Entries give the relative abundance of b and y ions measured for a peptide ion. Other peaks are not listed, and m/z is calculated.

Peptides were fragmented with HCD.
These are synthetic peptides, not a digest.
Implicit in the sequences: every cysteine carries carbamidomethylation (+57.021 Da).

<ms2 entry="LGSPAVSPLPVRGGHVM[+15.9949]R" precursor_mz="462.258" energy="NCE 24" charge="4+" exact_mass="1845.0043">
<mzs>171.11 175.12 258.14 342.19 355.20 379.88 412.23 426.23 441.24 464.25 474.27 497.95 508.96 512.78 525.30 530.30 558.28 559.31 569.32 578.31 617.85 661.36 709.39 710.90 746.41 794.94</mzs>
<intensities>214 17 159 66 75 14 288 66 317 10 72 69 59 679 74 1000 14 100 72 43 510 469 15 211 88 24</intensities>
<ion>"b2" "y1" "b3" "y9^3+" "b4" "y10^3+" "y11^3+" "b5" "y12^3+" "y8^2+" "y13^3+" "y14^3+" "b16^3+" "y9^2+" "b6" "y15^3+" "y4" "y16^3+" "y10^2+" "y17^3+" "y11^2+" "y12^2+" "b8" "y13^2+" "y14^2+" "y15^2+"</ion>
</ms2>

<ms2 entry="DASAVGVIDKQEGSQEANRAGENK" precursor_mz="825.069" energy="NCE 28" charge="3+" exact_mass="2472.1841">
<mzs>131.08 147.11 187.07 261.16 274.10 345.14 444.21 501.23 558.77 600.30 630.80 713.38 759.35 823.40 880.91 937.45 978.47 986.99 988.48 1015.50 1065.03 1100.55 1107.03 1144.07 1164.05 1260.59</mzs>
<intensities>16 59 83 101 91 171 133 47 26 37 54 21 40 176 163 288 37 162 41 1000 358 86 52 59 32 28</intensities>
<ion>"y2^2+" "y1" "b2" "y2" "b3" "b4" "b5" "b6" "y10^2+" "b7" "y12^2+" "b8" "y14^2+" "y15^2+" "y16^2+" "y17^2+" "b19^2+" "y18^2+" "y9" "y19^2+" "y20^2+" "y21^2+" "b22^2+" "y22^2+" "b23^2+" "y12"</ion>
</ms2>

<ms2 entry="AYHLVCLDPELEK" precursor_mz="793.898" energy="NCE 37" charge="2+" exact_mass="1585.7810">
<mzs>147.11 235.11 276.16 372.17 372.68 389.24 485.25 486.73 518.28 584.32 615.33 676.85 730.36 744.35 843.45 857.43 972.46 1003.48 1102.54 1198.56 1215.63</mzs>
<intensities>146 13 120 1000 7 175 286 9 29 119 704 13 52 63 25 31 92 68 105 27 51</intensities>
<ion>"y1" "b2" "y2" "b3" "b6^2+" "y3" "b4" "b8^2+" "y4" "b5" "y5" "y11^2+" "y6" "b6" "y7" "b7" "b8" "y8" "y9" "b10" "y10"</ion>
</ms2>

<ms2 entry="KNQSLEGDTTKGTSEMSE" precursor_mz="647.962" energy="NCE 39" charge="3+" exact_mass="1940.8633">
<mzs>148.06 235.09 243.15 366.13 371.20 458.24 571.32 700.36 757.38 872.41 973.46 1074.51</mzs>
<intensities>1000 847 89 26 78 81 81 79 32 112 39 82</intensities>
<ion>"y1" "y2" "b2" "y3" "b3" "b4" "b5" "b6" "b7" "b8" "b9" "b10"</ion>
</ms2>

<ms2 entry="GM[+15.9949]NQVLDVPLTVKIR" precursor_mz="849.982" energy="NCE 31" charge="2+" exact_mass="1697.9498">
<mzs>175.12 205.06 288.20 319.11 416.30 515.37 546.23 616.41 659.32 729.50 747.95 774.35 826.55 873.41 925.62 1040.65 1153.73 1252.80 1380.86 1494.90</mzs>
<intensities>86 166 70 95 133 54 113 65 21 14 40 53 1000 41 492 501 787 278 20 13</intensities>
<ion>"y1" "b2" "y2" "b3" "y3" "y4" "b5" "y5" "b6" "y6" "y13^2+" "b7" "y7" "b8" "y8" "y9" "y10" "y11" "y12" "y13"</ion>
</ms2>